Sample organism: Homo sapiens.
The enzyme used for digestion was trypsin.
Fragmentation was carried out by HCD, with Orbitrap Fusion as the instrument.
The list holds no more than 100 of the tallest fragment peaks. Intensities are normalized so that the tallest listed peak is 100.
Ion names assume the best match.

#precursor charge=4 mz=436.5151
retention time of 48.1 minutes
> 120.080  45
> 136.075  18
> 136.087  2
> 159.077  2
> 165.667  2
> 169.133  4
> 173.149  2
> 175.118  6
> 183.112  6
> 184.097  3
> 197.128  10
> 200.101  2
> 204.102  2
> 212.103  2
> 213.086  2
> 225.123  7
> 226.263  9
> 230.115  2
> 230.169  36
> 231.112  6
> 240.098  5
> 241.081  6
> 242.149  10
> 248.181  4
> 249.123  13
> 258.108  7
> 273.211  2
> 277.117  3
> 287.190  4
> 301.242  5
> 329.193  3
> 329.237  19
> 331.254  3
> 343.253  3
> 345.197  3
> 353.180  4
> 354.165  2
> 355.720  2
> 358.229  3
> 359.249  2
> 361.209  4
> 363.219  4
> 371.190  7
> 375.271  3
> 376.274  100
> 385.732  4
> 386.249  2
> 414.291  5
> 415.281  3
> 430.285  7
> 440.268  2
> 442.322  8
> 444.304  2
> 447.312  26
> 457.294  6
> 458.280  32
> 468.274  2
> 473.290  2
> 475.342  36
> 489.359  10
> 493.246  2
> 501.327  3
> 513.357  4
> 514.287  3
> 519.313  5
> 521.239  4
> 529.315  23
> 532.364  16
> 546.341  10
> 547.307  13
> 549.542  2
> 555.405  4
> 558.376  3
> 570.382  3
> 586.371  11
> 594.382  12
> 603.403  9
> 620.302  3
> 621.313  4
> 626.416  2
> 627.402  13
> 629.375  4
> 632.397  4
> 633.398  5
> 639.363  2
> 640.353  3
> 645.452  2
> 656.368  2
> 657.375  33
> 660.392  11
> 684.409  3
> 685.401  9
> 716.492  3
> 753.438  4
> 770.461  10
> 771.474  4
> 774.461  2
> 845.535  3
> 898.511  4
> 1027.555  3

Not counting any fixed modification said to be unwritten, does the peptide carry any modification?
Yes, as follows: a TMT 6/10/11-plex tag on the N-terminus and a TMT 6/10/11-plex tag on K11.

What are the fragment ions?
376.274,y1
475.342,y2
603.403,y3
716.492,y4
845.535,y5
329.237,b1
458.280,b2
529.315,b3
657.375,b4
770.461,b5
898.511,b6
1027.555,b7
359.249,y1-17
586.371,y3-17
440.268,b2-18
639.363,b4-18
640.353,b4-17
753.438,b5-17
301.242,a1
430.285,a2
501.327,a3
629.375,a4
353.180,internal LQE-18
371.190,internal LQE
230.169,whole tag

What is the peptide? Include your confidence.
(+229.16)-VEAQLQELQVK(+229.16) 99%

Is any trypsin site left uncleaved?
No missed sites.

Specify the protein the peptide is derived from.
Myosin-9 (MYH9, P35579), residues 1250 to 1260.

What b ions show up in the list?
b1, b2, b3, b4, b5, b6 and b7.

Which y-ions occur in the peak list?
y1, y2, y3, y4 and y5.